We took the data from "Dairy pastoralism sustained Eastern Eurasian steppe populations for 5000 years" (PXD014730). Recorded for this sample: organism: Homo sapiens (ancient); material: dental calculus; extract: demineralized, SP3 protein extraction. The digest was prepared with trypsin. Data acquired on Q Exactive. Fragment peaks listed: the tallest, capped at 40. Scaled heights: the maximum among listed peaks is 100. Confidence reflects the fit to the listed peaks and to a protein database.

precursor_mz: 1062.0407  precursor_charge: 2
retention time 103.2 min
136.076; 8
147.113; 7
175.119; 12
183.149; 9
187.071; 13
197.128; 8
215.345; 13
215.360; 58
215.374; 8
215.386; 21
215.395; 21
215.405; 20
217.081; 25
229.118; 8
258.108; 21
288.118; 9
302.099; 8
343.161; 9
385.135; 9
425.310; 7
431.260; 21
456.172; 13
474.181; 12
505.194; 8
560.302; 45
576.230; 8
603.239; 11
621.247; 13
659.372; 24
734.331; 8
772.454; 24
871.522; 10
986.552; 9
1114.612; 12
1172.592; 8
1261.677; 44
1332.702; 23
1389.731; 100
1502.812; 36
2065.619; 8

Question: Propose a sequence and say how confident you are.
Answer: TDADAFLGAFQDVLVENVAK (very strong)

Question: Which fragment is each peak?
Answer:
- y13+, 1389.731
- y5+, 560.302
- y11+, 1261.677
- y14+, 1502.812
- b2+, 217.081
- y6+, 659.372
- y7+, 772.454
- y12+, 1332.702
- y4+, 431.260
- int. ADA, 258.108
- int. DA, 187.071
- b5-H2O+, 456.172
- b6+, 621.247
- b5+, 474.181
- y10+, 1114.612
- b6-H2O+, 603.239
- y8+, 871.522
- b3+, 288.118
- int. QDV, 343.161
- b4-H2O+, 385.135
- y9+, 986.552
- b7+, 734.331
- int. DAD, 302.099
- int. VE, 229.118
- y1+, 147.113